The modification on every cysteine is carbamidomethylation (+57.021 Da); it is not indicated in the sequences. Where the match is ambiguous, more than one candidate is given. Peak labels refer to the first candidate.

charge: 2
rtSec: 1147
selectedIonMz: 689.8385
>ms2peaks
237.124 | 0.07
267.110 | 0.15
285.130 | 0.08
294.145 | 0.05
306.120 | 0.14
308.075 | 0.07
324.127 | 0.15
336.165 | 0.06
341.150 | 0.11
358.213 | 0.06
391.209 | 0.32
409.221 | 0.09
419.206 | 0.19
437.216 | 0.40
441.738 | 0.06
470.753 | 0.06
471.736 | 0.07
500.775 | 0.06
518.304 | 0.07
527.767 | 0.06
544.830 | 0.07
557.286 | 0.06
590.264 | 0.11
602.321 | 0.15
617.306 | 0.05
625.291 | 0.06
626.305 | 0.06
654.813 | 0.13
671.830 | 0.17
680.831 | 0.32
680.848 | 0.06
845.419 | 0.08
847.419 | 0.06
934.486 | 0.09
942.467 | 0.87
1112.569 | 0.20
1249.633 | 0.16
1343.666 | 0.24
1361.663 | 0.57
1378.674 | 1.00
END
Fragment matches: 267.110 [b2], 306.120 [b3-H2O], 324.127 [b3], 409.221 [a4], 419.206 [b4-H2O], 437.216 [b4], 471.736 [y8++], 602.321 [y5], 680.831 [precursor-H2O++], 845.419 [y7], 942.467 [y8], 1112.569 [y10], 1249.633 [y11], 1378.674 [precursor]
Possible sequences:
1. EHGLPQDAENLR | 99%
Modified residues: none; Formula: C57H91N19O21; Explained intensity: 58%; Backbone bonds with an ion: 6 of 11; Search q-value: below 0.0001; Source protein: Carbamoyl phosphate synthase large chain (carB, Q57C24); Organism: Brucella abortus

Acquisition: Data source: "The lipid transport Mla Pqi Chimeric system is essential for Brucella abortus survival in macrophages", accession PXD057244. The sample was prepared from Brucella abortus. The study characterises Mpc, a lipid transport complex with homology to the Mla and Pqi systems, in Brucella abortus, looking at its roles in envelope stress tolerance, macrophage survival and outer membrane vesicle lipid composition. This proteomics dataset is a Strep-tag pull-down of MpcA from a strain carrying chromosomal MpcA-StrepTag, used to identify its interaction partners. Experimental condition: material: cell lysate; extract: Strep-tag affinity pull-down of MpcA (MagStrep XT beads). The proteins underwent trypsin digestion. Data were collected on timsTOF Pro.